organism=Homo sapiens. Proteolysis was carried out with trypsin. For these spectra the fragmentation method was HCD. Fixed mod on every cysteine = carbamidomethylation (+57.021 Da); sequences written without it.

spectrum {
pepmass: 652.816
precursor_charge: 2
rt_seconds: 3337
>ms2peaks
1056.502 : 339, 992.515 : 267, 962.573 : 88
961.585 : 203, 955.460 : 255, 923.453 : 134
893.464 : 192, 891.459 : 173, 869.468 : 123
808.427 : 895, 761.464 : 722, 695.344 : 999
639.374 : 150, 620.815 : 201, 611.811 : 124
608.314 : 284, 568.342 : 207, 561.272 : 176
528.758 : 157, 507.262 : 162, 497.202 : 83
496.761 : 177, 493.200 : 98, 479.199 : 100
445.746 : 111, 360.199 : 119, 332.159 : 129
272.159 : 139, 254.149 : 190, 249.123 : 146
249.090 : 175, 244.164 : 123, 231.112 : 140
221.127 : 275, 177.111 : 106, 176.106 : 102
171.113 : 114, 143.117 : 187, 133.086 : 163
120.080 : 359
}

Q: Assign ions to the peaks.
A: 360.20 -> y3 +ANR | 507.26 -> y4 +F | 608.31 -> y5 +T | 695.34 -> y6 +S | 808.43 -> y7 +L | 955.46 -> y8 +M[+15.9949] | 1056.50 -> y9 +T | 528.76 -> y9^2+ | 249.12 -> b2 +FT | 497.20 -> b4 +TM[+15.9949] | 891.46 -> y8-CH4SO | 992.52 -> y9-CH4SO | 496.76 -> y9-CH4SO^2+ | 231.11 -> b2-H2O | 332.16 -> b3-H2O | 479.20 -> b4-H2O | 221.13 -> a2 | 620.82 -> parent-CH4SO^2+ | 249.09 -> int(TM[+15.9949]) | 120.08 -> imm. F

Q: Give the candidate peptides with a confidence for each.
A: FTTM[+15.9949]LSTFANR (99%)

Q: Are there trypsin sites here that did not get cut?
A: None.

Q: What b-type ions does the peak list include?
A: b2 and b4.